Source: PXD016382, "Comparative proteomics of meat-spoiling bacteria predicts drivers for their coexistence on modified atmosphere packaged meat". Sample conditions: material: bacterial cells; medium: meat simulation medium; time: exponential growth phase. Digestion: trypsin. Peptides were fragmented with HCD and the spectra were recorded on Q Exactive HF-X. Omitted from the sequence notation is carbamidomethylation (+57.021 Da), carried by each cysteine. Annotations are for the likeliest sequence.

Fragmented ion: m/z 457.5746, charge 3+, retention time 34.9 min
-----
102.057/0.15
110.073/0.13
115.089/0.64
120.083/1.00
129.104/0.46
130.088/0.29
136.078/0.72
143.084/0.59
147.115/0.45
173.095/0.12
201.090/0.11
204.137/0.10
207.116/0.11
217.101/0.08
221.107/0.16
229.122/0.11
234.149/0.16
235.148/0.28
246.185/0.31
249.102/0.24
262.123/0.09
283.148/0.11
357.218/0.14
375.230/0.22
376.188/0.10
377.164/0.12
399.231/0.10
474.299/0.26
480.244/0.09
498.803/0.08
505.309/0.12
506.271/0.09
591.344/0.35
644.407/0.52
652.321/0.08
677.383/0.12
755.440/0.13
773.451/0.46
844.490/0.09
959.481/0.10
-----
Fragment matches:
147.12 → y(1)
246.19 → y(2)
506.27 → y(4)
249.10 → b(2)
377.16 → b(3)
129.10 → y(1)-H2O
130.09 → y(1)-NH3
221.11 → a(2)
357.22 → KVE internal
102.06 → Imm-E
110.07 → Imm-H
120.08 → Imm-F
Sequence: (-17.03)-QHQFNKVEMVK, probability 0.95
Calculated mass: 1369.6813 Da
Error: +15.1 ppm
Share of listed intensity explained: 37%
Residues whose order the peaks leave open: Q1-H2, F4-V7, E8-M9